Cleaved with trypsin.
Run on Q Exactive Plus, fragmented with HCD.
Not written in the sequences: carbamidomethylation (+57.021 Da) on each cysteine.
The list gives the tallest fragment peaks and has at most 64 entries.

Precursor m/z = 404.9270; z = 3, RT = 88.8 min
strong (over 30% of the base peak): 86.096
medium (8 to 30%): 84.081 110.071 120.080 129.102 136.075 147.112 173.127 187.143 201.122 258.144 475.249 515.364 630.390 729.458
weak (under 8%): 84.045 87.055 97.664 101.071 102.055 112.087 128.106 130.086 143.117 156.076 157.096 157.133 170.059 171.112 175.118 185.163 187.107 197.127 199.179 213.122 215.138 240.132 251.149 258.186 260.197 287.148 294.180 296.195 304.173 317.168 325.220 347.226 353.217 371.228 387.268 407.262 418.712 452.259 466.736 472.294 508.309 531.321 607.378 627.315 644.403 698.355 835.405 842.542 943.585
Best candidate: IGVTIVDVRLK - 0.99
Calculated monoisotopic mass: 1211.7602 Da
Mass error: -0.8 ppm
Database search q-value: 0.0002
Residues whose order the peaks leave open: I1-G2, V8-R9
Interpreted peaks:
mz,ion
147.112,y1
260.197,y2
515.364,y4
258.186,y4²⁺
630.390,y5
729.458,y6
842.542,y7
943.585,y8
472.294,y8²⁺
171.112,b2
371.228,b4
129.102,y1-H2O
130.086,y1-NH3
353.217,b4-H2O
143.117,a2
157.096,GV internal
173.127,VT-CO internal
187.143,TI-CO internal
197.127,TI-H2O internal
201.122,VT internal
215.138,TI internal
240.132,GVT-H2O internal
258.144,GVT internal
84.081,immonium K-NH3
86.096,immonium L/I
112.087,immonium R-NH3